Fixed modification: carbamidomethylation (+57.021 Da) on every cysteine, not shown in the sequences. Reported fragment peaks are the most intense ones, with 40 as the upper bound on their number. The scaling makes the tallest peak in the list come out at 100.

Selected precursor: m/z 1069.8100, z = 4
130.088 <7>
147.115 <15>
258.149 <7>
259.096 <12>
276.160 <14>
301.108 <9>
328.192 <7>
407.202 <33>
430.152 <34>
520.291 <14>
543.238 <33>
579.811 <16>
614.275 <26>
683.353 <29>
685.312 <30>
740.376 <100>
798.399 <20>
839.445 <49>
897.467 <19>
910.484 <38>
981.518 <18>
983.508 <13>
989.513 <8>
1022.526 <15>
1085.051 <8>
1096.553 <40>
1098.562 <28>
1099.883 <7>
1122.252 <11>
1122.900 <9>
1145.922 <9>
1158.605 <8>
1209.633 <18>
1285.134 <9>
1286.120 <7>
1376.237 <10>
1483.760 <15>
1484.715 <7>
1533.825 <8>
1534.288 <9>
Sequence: YVTESQPDLSGKKMAKALCHLNVPVTVVLDAAVGYIMEK isolated at M+1
Estimated probability: 50%
Alternative assignments: YVTESQPDLSGKKMAKALCHLN[+0.9840]VPVTVVLDAAVGYIMEK - 25%; YVTESQ[+0.9840]PDLSGKKMAKALCHLNVPVTVVLDAAVGYIMEK - 15%
Species: Homo sapiens | Measured neutral mass: 4275.211 Da (M+1 peak)
Peaks accounted for (top candidate): 130.088 y1-NH3; 147.115 y1; 258.149 y2-H2O; 276.160 y2; 328.192 int VLD; 407.202 y3; 520.291 y4; 683.353 y5; 740.376 y6; 839.445 y7; 910.484 y8; 981.518 y9; 1096.553 y10; 1209.633 y11; 1533.825 b28^2

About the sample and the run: Biological source: Homo sapiens. Fragmentation = HCD.